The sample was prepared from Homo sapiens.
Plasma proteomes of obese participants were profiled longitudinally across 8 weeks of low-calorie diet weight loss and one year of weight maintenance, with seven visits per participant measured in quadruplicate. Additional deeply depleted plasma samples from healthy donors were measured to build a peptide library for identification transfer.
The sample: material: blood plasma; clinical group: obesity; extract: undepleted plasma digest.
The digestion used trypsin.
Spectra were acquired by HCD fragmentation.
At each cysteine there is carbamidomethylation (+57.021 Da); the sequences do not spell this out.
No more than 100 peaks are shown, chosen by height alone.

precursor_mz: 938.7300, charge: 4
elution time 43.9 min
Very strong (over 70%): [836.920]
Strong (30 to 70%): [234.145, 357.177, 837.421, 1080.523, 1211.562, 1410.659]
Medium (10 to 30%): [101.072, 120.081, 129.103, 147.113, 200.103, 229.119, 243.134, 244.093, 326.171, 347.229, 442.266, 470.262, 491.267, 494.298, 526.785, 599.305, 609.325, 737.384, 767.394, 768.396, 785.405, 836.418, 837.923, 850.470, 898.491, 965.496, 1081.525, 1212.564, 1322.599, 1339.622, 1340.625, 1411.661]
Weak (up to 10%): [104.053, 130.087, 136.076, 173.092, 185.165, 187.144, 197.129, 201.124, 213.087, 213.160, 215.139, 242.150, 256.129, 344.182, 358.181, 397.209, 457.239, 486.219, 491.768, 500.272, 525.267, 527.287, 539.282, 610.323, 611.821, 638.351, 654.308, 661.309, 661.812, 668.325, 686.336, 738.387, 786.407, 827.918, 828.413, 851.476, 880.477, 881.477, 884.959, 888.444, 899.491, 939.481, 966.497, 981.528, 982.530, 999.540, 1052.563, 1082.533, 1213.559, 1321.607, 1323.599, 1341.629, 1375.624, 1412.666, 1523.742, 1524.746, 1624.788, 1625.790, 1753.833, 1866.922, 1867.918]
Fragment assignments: y1 +K 147.11 | y2 +S 234.15 | y3 +L 347.23 | y4 +F 494.30 | y5 +D 609.33 | y6 +Q 737.38 | y7 +L 850.47 | y8 +D 965.50 | y9 +D 1080.52 | y10 +M 1211.56 | y11 +Q 1339.62 | y12 +A 1410.66 | y13 +L 1523.74 | y14 +T 1624.79 | y15 +E 1753.83 | y16 +L 1866.92 | b2 +LD 229.12 | b3 +Q 357.18 | b4 +I 470.26 | b5 +E 599.31 | b6 +S 686.34 | b7 +V 785.41 | b8 +I 898.49 | b9 +T 999.54 | y1-H2O 129.10 | y1-NH3 130.09 | y11-H2O 1321.61 | y11-NH3 1322.60 | y11-H2O++ 661.31 | b6-H2O 668.33 | b7-H2O 767.39 | b8-H2O 880.48 | b9-H2O 981.53 | b10-H2O 1052.56 | a2 201.12 | a4 442.27 | internal TA 173.09 | internal VI-CO 185.17 | internal IT-CO 187.14 | internal IT-H2O 197.13 | internal AQ 200.10 | internal VI 213.16 | internal IT 215.14 | internal QI 242.15 | internal IE 243.13 | internal DQ 244.09 | internal LET-H2O 326.17 | internal LET 344.18 | internal NTQL 457.24 | internal DQIE 486.22 | imm. Q 101.07 | imm. M 104.05 | imm. F 120.08 | b3 M+1 358.18 | y5 M+1 610.32 | y11-H2O++ M+1 661.81 | y6 M+1 738.39 | b7-H2O M+1 768.40 | b7 M+1 786.41 | y7 M+1 851.48 | b8-H2O M+1 881.48 | b8 M+1 899.49 | y8 M+1 966.50 | b9-H2O M+1 982.53 | y9 M+1 1081.53 | y9 M+2 1082.53 | y10 M+1 1212.56 | y10 M+2 1213.56 | y11-NH3 M+1 1323.60 | y11 M+1 1340.63 | y11 M+2 1341.63 | y12 M+1 1411.66 | y12 M+2 1412.67 | y13 M+1 1524.75 | y14 M+1 1625.79 | y16 M+1 1867.92
Top hit: LDQIESVITATSANTQLVLETLAQMDDLQDFLSK with an M+1 precursor
Match confidence: 65%
Other possibilities: LDQIESVITATSAN(+0.98)TQLVLETLAQMDDLQDFLSK [15%]; LDQIESVITATSANTQ(+0.98)LVLETLAQMDDLQDFLSK [5%]
Measured neutral mass: 3750.891 Da (M+1 peak)